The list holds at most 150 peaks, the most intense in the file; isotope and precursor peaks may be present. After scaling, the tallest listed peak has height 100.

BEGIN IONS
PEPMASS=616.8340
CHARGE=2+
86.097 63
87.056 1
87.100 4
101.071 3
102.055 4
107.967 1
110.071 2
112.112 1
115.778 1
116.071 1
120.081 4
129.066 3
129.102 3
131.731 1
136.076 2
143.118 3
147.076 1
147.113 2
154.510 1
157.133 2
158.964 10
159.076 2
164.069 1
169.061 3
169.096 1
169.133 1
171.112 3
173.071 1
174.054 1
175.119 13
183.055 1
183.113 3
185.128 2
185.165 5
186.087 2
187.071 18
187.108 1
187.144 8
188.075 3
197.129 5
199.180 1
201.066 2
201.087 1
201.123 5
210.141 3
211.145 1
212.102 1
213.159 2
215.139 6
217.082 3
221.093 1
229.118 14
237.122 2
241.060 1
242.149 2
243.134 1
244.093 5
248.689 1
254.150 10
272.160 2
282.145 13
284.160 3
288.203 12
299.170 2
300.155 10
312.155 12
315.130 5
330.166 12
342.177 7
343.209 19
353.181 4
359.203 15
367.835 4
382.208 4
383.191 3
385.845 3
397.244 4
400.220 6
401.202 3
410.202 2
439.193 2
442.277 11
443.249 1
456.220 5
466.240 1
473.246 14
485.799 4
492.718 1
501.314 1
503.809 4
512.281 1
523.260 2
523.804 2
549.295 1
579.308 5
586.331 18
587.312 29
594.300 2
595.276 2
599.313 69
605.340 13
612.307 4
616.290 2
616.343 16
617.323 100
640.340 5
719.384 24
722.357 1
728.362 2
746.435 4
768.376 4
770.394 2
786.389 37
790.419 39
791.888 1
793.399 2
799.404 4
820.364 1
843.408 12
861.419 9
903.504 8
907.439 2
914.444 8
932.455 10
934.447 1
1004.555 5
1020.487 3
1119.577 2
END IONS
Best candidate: LDTLANYVPAR (prob. 0.99)
Molecular formula: C55H89N15O17 | Calculated mass: 1231.6561 Da | Matched intensity: 29% | Cleavages seen: 9 of 10 | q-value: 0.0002 | Stretches of unproven order: P9-A10
Peak identities: imm(L/I) 86.097, imm(N) 87.056, imm(L/I)+i 87.100, imm(Y) 136.076, y1 175.119, a2 201.123, b2 229.118, internal-LAN 299.170, b3-H2O 312.155, b3 330.166, y3 343.209, internal-TLAN 400.220, internal-DTLA 401.202, y4 442.277, b4 443.249, y5 605.340, y6 719.384, y7 790.419, y8 903.504, y9 1004.555, y10 1119.577

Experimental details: The sample derives from Nitrososphaera viennensis EN76. Conditions of this sample: strain: EN76; material: membrane fraction; medium: freshwater medium with ammonium chloride and pyruvate; setting: continuous bioreactor culture; extract: n-dodecyl-beta-D-maltoside solubilised membrane proteins, gel bands. Enzyme: trypsin. What were the spectra measured on? Q Exactive HF. Processing: isotope clusters collapsed and converted to charge 1; other peaks left as measured.